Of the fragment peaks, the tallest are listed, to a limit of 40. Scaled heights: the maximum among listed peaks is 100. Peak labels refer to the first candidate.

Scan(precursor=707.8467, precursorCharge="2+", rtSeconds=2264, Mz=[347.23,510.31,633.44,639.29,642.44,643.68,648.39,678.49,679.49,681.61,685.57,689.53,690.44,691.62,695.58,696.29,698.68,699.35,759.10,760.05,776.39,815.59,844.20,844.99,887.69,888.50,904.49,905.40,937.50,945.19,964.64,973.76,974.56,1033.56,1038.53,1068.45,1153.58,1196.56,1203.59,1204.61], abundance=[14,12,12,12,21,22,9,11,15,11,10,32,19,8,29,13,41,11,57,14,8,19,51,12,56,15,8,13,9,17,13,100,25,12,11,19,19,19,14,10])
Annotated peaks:
347.23	y_3 +KSL
510.31	y_4 +Y
639.29	y_5 +E
937.50	y_8 +GLQ
1038.53	y_9 +T
1153.58	y_10 +D
648.39	b_6
776.39	b_7 +Q
905.40	b_8 +E
1068.45	b_9 +Y
1196.56	b_10 +K
698.68	p-H2O++
Candidates, best first:
1. NFDTGLQEYKSL (very strong, 99%)
Modifications: none | Calculated mass: 1413.6776 Da | Precursor mass error: +0.9 ppm | Matched intensity: 23% | Bonds covered: 8 of 11 | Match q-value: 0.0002 | Measured neutral mass: 1413.679 Da | Order taken from the database: N1-F2, G5-L6, S11-L12

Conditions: Recorded for this sample: run type: standard; material: synthetic tryptic peptide pool. The fragmentation method was CID, and the measurements were made on Orbitrap Fusion ETD. Fragments were measured at unit resolution, so match them within 0.5 m/z. The peptides are synthetic standards.